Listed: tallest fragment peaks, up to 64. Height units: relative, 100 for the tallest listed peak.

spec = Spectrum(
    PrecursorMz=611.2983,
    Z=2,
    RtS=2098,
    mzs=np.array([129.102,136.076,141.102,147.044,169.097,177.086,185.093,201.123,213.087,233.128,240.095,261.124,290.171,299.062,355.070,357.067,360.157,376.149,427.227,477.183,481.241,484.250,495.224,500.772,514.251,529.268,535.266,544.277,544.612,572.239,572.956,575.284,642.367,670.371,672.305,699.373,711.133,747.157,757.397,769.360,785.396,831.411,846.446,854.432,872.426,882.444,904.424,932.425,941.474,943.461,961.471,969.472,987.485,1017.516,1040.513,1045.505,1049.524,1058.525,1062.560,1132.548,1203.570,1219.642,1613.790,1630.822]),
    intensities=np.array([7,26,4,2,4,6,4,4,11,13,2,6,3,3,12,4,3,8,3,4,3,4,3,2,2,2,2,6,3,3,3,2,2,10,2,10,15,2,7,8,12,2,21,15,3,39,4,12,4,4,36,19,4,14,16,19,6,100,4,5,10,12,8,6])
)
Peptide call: YPDFSKGHLSA
Assignment confidence: confident, 99%
Share of listed intensity explained: 57% | Backbone bonds with an ion: 9 of 10 | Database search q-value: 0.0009 | Source protein: Tumor necrosis factor alpha-induced protein 2 (TNFAIP2, Q03169) | Order taken from the database: S5-K6
Peak annotations:
136.08 imm Y
177.09 y(2)
185.09 int PD-CO
201.12 int LS
213.09 int PD
233.13 a(2)
261.12 b(2)
290.17 y(3)
360.16 int PDF
376.15 b(3)
427.23 y(4)
481.24 y(9)++
484.25 y(5)
514.25 b(9)-H2O++
575.28 int PDFSK
699.37 y(7)
846.45 y(8)
904.42 a(8)
932.43 b(8)
943.46 y(9)-H2O
961.47 y(9)
1017.52 a(9)
1040.51 y(10)-H2O
1045.51 b(9)
1058.53 y(10)
1132.55 b(10)

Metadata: Origin (species): Homo sapiens. Sample details: strain: C1R.B*07:02; material: B-lymphoblastoid cells; genotype: transfected with HLA-B*07:02; treatment: uninfected; extract: HLA class I peptides immunopurified with W6/32 antibody; fraction: pool 4. The peptides were not produced by a protease digestion step. Mass spectrometer: Q Exactive.